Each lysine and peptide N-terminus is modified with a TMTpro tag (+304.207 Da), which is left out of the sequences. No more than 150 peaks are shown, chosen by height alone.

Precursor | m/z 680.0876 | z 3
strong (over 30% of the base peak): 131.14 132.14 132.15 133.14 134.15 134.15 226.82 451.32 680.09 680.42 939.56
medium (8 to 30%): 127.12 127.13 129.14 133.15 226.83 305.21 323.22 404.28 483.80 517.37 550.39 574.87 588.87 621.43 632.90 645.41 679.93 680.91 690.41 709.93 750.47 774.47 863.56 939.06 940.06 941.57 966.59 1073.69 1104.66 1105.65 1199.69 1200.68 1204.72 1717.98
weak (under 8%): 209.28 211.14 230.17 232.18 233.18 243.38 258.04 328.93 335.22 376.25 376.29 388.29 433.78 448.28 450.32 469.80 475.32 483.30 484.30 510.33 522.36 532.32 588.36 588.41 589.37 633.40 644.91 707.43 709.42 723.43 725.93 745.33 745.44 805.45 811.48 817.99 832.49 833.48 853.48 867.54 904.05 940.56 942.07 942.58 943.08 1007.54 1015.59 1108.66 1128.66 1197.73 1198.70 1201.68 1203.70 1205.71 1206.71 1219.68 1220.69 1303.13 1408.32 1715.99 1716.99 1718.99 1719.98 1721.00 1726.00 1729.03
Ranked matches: {"VALADKYFAK": "confident, 99%"}
Mods: only the fixed ones
Backbone bonds with an ion: 9 of 9
Residues whose order the peaks leave open: none
Identified fragments: reporter at 127.12, reporter at 127.13, reporter at 129.14, reporter at 131.14, reporter at 132.14, reporter at 132.15, reporter at 133.14, reporter at 133.15, reporter at 134.15, reporter at 134.15, intact tag at 305.21, y3^2+ at 335.22, a1 at 376.29, b1 at 404.28, y1 at 451.32, b2 at 475.32, y2 at 522.36, y5^2+ at 632.90, y5^2+ isotope at 633.40, p^3+ at 680.09, y6^2+ at 690.41, y7^2+ at 725.93, b5 at 774.47, y9^2+ at 817.99, y4 at 832.49, y4 isotope at 833.48

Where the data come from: For digestion, trypsin was used. These spectra were measured on Orbitrap Fusion Lumos.